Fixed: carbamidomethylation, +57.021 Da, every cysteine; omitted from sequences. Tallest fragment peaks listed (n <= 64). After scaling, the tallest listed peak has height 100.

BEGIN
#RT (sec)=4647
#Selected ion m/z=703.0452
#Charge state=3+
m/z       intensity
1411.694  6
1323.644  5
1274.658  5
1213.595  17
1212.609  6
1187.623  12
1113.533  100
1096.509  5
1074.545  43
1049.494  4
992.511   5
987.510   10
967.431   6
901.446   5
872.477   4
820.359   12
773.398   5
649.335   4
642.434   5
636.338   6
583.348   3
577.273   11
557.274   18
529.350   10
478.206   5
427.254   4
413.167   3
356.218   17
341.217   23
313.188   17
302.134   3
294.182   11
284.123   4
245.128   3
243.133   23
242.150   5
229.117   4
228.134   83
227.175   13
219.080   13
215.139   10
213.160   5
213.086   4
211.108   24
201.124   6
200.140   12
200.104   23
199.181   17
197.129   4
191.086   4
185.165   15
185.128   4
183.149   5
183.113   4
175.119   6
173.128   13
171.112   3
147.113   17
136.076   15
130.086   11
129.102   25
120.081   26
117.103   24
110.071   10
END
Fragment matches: y1 (147.11), y2 (294.18), y5 (636.34), y6 (773.40), y7 (901.45), y9 (1113.53), y9²⁺ (557.27), y10 (1212.61), y12 (1411.69), b2 (228.13), b3 (341.22), b5 (583.35), y1-H2O (129.10), y1-NH3 (130.09), y9-NH3 (1096.51), y11-NH3 (1323.64), b2-NH3 (211.11), a2 (200.14), IA internal (185.13), VP internal (197.13), LL-CO internal (199.18), AQ internal (200.10), PD internal (213.09), LE-CO internal (215.14), LL internal (227.18), QL internal (242.15), LE internal (243.13), IAQ internal (313.19), LLE internal (356.22), LEIA internal (427.25), PDQH internal (478.21), PDQHV internal (577.27), imm H (110.07), imm F (120.08)
Candidate sequences:
- VQLLEIAQVPDQHVNEFK | confident
Mods: none | Elemental formula: C95H151N25O29 | Calculated mass: 2106.1110 Da | Mass error: +1.3 ppm | Intensity explained: 68% | Backbone bonds with an ion: 11 of 17 | Source protein: UTP--glucose-1-phosphate uridylyltransferase (A0A3Q7GKC8) | Position in protein: 274-291 | Organism: Solanum lycopersicum | Precursor neutral mass: 2106.114 Da

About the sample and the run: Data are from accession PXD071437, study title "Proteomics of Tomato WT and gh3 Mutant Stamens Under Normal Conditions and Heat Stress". Sample: Solanum lycopersicum. Sample details: strain: Micro-Tom; material: stamens from 10 mm floral buds. Digested with trypsin. The experiment used Q Exactive as its mass spectrometer.